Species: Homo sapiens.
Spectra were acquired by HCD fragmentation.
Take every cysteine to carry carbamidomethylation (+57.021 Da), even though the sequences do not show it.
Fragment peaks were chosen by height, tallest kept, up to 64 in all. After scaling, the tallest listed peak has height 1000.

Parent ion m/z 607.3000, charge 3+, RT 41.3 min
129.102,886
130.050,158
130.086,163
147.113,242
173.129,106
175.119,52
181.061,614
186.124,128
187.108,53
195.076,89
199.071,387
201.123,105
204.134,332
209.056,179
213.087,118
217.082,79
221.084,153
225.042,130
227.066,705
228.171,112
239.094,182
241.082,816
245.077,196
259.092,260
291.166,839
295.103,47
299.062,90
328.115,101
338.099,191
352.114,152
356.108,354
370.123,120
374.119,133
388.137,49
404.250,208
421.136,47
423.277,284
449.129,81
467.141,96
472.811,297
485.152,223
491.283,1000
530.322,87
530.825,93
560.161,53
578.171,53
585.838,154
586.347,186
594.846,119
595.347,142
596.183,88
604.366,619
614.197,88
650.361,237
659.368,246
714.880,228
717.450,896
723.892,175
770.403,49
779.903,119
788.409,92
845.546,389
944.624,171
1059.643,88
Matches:
1. EDEEEEDVKLLSISGK (prob. 99%)
Modifications: none
Explained intensity: 78%
Source protein: Nucleophosmin (NPM1, P06748)
Residues: 126-141
Taxon: Homo sapiens
Observed mass: 1818.878 Da
Ions assigned: y1-H2O at 129.102 | y1-NH3 at 130.086 | y1 at 147.113 | LS-CO internal at 173.129 | y2-H2O at 186.124 | y2-NH3 at 187.108 | LS internal at 201.123 | y2 at 204.134 | a2 at 217.082 | b2-H2O at 227.066 | VK internal at 228.171 | EE-H2O internal at 241.082 | b2 at 245.077 | EE internal at 259.092 | y3 at 291.166 | b3-H2O at 356.108 | EEE-H2O internal at 370.123 | b3 at 374.119 | EEE internal at 388.137 | y4 at 404.250 | y8^2 at 423.277 | y9^2 at 472.811 | b4-H2O at 485.152 | y5 at 491.283 | y10^2 at 530.322 | y10^2+i at 530.825 | y11-H2O^2 at 585.838 | y11^2 at 594.846 | y11^2+i at 595.347 | y6 at 604.366 | b5-H2O at 614.197 | y12-H2O^2 at 650.361 | y12^2 at 659.368 | y13-H2O^2 at 714.880 | y7 at 717.450 | y13^2 at 723.892 | y14-NH3^2 at 779.903 | y14^2 at 788.409 | y8 at 845.546 | y9 at 944.624 | y10 at 1059.643